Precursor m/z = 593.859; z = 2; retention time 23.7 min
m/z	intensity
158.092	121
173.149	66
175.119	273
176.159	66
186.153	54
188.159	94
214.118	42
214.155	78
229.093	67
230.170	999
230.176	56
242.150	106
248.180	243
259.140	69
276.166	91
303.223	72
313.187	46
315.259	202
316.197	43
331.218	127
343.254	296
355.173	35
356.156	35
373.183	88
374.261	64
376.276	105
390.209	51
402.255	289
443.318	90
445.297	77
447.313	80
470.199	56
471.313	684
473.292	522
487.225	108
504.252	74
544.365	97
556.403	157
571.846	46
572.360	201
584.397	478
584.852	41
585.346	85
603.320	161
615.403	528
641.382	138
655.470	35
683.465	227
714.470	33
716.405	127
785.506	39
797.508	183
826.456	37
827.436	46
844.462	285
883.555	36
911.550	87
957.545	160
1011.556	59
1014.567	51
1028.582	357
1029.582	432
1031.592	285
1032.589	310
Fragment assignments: y(1) +R 175.119; y(2) +T 276.166; y(3) +N 390.209; y(4) +N 504.252; y(5) +V 603.320; y(6) +I 716.405; y(7) +Q 844.462; b(1) +[+229.1629]-L 343.254; b(2) +Q 471.313; b(3) +I 584.397; b(4) +V 683.465; b(5) +N 797.508; b(6) +N 911.550; y(1)-17 158.092; y(2)-17 259.140; y(3)-17 373.183; y(4)-17 487.225; y(7)-18 826.456; y(7)-17 827.436; a(1) 315.259; a(2) 443.318; a(3) 556.403; a(4) 655.470; a(6) 883.555; precursor-18^2 584.852; precursor-17^2 585.346; whole tag 230.170
Top hit: [+229.1629]-LQIVNNTR (confident, 99%)
Modifications: a TMT 6/10/11-plex tag on the N-terminus
Monoisotopic mass: 1185.7033 Da
Matched intensity: 50%
Bonds covered: 7 of 7

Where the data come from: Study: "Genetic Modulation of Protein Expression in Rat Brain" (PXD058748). Sampled organism(s): Rattus norvegicus. Sample conditions: material: whole brain. Proteins were proteolysed with trypsin. The instrument was Orbitrap Fusion, and the fragmentation method was HCD.